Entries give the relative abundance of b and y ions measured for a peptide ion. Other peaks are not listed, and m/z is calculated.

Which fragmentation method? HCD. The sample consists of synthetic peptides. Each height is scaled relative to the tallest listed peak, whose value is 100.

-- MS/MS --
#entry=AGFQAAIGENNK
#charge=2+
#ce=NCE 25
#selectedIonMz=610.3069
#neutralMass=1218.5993
peak	m/z	rel. int.	Annotation
1	129.066	2	b2
2	147.113	4	y1
3	261.156	5	y2
4	276.134	41	b3
5	373.196	2	y7²⁺
6	375.199	11	y3
7	404.193	29	b4
8	472.743	13	y9²⁺
9	475.230	29	b5
10	504.241	11	y4
11	546.267	47	b6
12	546.278	47	y10²⁺
13	561.263	100	y5
14	574.788	2	y11²⁺
15	659.351	17	b7
16	674.347	58	y6
17	716.373	3	b8
18	745.384	80	y7
19	816.421	81	y8
20	845.415	2	b9
21	944.480	16	y9
22	959.458	1	b10
23	1091.548	1	y10

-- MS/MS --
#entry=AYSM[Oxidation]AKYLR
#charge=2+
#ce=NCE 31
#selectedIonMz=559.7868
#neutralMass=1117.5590
peak	m/z	rel. int.	Annotation
1	175.119	27	y1
2	235.108	43	b2
3	288.203	9	y2
4	322.140	19	b3
5	325.703	3	y5²⁺
6	399.221	14	y6²⁺
7	442.737	100	y7²⁺
8	451.266	42	y3
9	469.175	2	b4
10	524.268	45	y8²⁺
11	540.212	2	b5
12	579.361	37	y4
13	650.398	68	y5
14	797.434	19	y6
15	831.371	3	b7
16	884.466	73	y7
17	944.455	2	b8
18	1047.529	3	y8

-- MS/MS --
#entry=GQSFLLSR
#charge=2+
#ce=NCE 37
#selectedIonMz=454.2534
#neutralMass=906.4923
peak	m/z	rel. int.	Annotation
1	175.119	36	y1
2	186.087	45	b2
3	244.663	1	y4²⁺
4	262.151	28	y2
5	273.119	9	b3
6	375.235	56	y3
7	488.319	79	y4
8	635.388	41	y5
9	722.420	100	y6